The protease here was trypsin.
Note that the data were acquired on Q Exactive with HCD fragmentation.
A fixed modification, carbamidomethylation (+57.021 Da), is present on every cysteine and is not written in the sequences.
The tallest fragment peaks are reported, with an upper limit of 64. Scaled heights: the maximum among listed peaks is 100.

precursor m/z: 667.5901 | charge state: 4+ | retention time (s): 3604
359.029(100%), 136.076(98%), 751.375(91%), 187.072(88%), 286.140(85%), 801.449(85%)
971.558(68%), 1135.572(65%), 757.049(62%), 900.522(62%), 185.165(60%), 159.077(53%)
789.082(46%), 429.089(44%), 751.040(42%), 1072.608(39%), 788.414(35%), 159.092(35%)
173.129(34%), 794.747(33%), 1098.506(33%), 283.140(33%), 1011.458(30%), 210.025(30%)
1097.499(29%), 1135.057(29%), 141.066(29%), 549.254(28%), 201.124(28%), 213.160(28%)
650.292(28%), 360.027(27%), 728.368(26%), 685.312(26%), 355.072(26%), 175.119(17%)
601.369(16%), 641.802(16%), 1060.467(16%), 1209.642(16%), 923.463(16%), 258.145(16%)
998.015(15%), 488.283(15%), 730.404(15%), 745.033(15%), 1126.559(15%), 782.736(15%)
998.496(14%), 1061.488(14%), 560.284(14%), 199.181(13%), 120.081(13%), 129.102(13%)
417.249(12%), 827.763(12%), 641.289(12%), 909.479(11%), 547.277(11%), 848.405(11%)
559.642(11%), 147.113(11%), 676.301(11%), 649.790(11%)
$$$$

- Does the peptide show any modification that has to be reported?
  No, none to report.

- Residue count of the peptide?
  A total of 25 residues.

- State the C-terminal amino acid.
  R, arginine.

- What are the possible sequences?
  GEVISSTFDRPPGDHTAVAELAIER
Conf.: firm, 99%

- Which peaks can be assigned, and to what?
  imm F at 120.081 | a2 at 159.077 | int. IS-CO at 173.129 | y1 at 175.119 | int. VI-CO at 185.165 | b2 at 187.072 | int. IS at 201.124 | int. VI at 213.160 | a3 at 258.145 | b3 at 286.140 | y3 at 417.249 | y4 at 488.283 | y5 at 601.369 | y6 at 730.404 | b22(3+) at 751.040 | b22(3+) 13C at 751.375 | y21(3+) at 757.049 | y15(2+) at 788.414 | y22(3+) at 794.747 | y7 at 801.449 | y23(3+) at 827.763 | y8 at 900.522 | y9 at 971.558 | y10 at 1072.608 | y21-NH3(2+) at 1126.559 | y21(2+) at 1135.057 | y11 at 1209.642

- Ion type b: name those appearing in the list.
  b2, b3 and b22.

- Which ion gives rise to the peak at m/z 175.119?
  The ion y1 accounts for m/z 175.119: the last residue (R), charge 1+.